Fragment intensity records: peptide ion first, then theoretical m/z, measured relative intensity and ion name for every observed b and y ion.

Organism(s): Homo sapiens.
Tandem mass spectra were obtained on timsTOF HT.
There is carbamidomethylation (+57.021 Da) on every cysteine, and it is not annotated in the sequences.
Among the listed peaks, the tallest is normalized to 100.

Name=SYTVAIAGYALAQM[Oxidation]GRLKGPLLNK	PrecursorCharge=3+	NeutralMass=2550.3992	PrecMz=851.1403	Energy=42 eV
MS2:
251.103(12) (b2)
352.150(46) (b3)
374.240(13) (y3)
385.250(23) (y7 2+)
451.219(19) (b4)
522.256(23) (b5)
584.377(25) (y5)
621.871(25) (y11 2+)
635.340(20) (b6)
641.398(25) (y6)
685.900(11) (y12 2+)
706.377(13) (b7)
721.419(22) (y13 2+)
763.398(21) (b8)
769.493(9) (y7)
777.961(12) (y14 2+)
813.480(18) (y15 2+)
882.577(12) (y8)
895.011(19) (y16 2+)
923.522(55) (y17 2+)
926.462(19) (b9)
959.041(100) (y18 2+)
984.522(16) (b19 2+)
1015.583(51) (y19 2+)
1051.101(29) (y20 2+)
1089.591(19) (b21 2+)
1095.700(10) (y10)
1100.635(26) (y21 2+)
1151.159(14) (y22 2+)
END

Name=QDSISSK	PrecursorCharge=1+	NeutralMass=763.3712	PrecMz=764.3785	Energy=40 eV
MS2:
321.177(62) (y3)
331.125(53) (b3)
434.261(100) (y4)
444.209(28) (b4)
521.293(56) (y5)
531.241(38) (b5)
636.320(47) (y6)
END

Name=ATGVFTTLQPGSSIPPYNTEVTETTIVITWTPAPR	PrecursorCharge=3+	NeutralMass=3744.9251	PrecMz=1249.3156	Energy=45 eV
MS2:
440.262(100) (y4)
541.309(59) (y5)
727.389(31) (y6)
791.430(42) (b8)
828.436(45) (y7)
842.967(42) (y15 2+)
919.488(39) (b9)
941.520(27) (y8)
1040.589(45) (y9)
1193.618(64) (y21 2+)
1247.627(22) (b13)
1250.160(39) (y22 2+)
1360.711(27) (b14)
1414.229(71) (y26 2+)
END

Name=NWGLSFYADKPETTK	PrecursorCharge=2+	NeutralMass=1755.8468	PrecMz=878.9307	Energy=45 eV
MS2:
248.160(23) (y2)
301.130(94) (b2)
349.208(36) (y3)
358.151(31) (b3)
471.235(38) (b4)
478.251(41) (y4)
558.267(23) (b5)
575.304(100) (y5)
703.398(82) (y6)
705.336(33) (b6)
818.425(57) (y7)
868.399(14) (b7)
889.463(51) (y8)
939.436(12) (b8)
1052.526(74) (y9)
1054.463(15) (b9)
1182.558(15) (b10)
1199.594(36) (y10)
1286.626(29) (y11)
1399.710(28) (y12)
1408.653(20) (b12)
1456.732(40) (y13)
END

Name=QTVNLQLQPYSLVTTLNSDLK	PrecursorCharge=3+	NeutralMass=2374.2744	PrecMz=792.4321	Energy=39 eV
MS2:
230.114(40) (b2)
260.197(45) (y2)
329.182(43) (b3)
443.225(15) (b4)
462.256(44) (y4)
556.309(47) (b5)
576.299(38) (y5)
684.367(84) (b6)
689.383(30) (y6)
725.893(100) (y13 2+)
790.430(53) (y7)
797.452(26) (b7)
891.478(37) (y8)
925.510(63) (b8)
990.547(34) (y9)
1022.563(35) (b9)
1103.631(48) (y10)
1190.663(21) (y11)
1353.726(19) (y12)
1450.779(22) (y13)
END